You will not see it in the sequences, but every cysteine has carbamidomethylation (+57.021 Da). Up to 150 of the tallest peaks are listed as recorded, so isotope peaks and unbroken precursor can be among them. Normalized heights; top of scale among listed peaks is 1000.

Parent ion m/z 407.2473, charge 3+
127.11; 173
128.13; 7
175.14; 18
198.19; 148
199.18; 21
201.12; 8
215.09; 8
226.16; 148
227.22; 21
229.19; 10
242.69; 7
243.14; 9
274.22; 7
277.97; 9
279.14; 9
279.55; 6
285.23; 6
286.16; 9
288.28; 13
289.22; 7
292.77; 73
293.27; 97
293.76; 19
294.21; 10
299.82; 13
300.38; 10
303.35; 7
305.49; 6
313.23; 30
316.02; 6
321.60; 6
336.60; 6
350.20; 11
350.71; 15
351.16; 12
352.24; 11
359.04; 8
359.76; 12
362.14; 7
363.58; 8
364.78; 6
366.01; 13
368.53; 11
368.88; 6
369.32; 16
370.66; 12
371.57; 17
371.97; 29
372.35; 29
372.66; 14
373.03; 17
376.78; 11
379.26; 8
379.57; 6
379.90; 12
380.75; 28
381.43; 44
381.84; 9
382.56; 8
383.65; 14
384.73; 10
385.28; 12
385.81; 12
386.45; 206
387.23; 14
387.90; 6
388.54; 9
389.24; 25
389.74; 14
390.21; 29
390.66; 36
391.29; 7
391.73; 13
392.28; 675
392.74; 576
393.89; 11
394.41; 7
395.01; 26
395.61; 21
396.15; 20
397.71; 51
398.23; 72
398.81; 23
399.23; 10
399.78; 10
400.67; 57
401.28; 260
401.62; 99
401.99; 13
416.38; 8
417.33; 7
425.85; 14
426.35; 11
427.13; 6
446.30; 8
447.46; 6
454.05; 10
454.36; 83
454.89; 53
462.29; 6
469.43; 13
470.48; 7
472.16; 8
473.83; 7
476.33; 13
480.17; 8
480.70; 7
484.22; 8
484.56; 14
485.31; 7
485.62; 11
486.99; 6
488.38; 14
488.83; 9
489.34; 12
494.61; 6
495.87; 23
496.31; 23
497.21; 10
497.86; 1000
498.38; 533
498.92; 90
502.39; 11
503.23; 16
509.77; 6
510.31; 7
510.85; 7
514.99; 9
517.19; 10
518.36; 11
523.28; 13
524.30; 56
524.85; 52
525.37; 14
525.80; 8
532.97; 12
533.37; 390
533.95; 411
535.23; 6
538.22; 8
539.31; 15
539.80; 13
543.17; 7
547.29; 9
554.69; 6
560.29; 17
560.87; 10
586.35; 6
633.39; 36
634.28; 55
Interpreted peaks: 401.28 [y3 +LLR], 498.38 [y4 +P], 293.27 [y5^2+ +S], 496.31 [y8^2+ +LRH]
First choice: DLLRHSPLLR
Confidence in the match: good, 90%
Formula: C54H94N18O14; Calculated mass: 1218.7197 Da; Precursor error: +0.3 ppm; Explained intensity: 13%; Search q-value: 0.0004; Order not shown by the fragments: D1-L2, L3-H5, L8-R10

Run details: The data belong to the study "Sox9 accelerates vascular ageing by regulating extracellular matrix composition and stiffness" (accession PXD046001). Taxonomy: Homo sapiens. Recorded for this sample: strain: primary aortic vascular smooth muscle cells; material: decellularized extracellular matrix; genotype: control; treatment: EGFP control adenovirus; cell state: young (early passage). Proteins were cut into peptides with trypsin. Data were collected on Orbitrap Fusion Lumos. Expect fragment mass errors of up to 0.5 m/z.